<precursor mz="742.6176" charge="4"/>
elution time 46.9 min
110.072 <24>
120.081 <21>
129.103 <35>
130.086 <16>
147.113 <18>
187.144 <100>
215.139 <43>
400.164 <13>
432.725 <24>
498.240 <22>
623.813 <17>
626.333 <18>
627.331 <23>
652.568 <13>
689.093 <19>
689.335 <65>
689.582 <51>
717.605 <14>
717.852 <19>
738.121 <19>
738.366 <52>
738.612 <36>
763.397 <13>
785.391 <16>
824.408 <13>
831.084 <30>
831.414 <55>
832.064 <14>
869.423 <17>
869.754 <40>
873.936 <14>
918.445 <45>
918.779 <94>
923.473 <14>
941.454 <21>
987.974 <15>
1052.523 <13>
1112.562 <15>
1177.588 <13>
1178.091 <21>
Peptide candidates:
  TLFDHMDLDLLREFVEETHKYGMK (prob. 99%)
Mods: none | Chemical formula: C133H203N33O40S2 | Calculated monoisotopic mass: 2966.4307 Da | Mass error: +3.6 ppm | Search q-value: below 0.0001 | Measured neutral mass: 2966.441 Da | Order not shown by the fragments: T1-L2, M6-D9, L10-F14, Y21-M23
Fragment assignments:
110.07  Imm-H
120.08  Imm-F
129.10  y1-18
130.09  y1-17
147.11  y1
187.14  a2
215.14  b2
400.16  int FDH
432.73  y7^2
498.24  y4
626.33  y5
627.33  y15^3
738.12  parent-18^4
738.37  parent-17^4
738.61  parent-17^4 iso1
763.40  y6
785.39  y19^3
831.08  y20^3
831.41  y20^3 iso1
869.42  y21^3
869.75  y21^3 iso1
873.94  b14^2
918.45  y22^3
918.78  y22^3 iso1
923.47  b15^2
987.97  b16^2
1052.52  b17^2
1177.59  y19^2
1178.09  y19^2 iso1

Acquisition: Species listed for the study: Nitratidesulfovibrio vulgaris str. Hildenborough and Methanococcus maripaludis S2. Recorded for this sample: treatment: monoculture; material: whole cells; medium: CCMA medium, anaerobic, 37 °C; time: stationary phase. Digest: trypsin. Spectra were acquired by HCD fragmentation; the instrument was Orbitrap Exploris 480.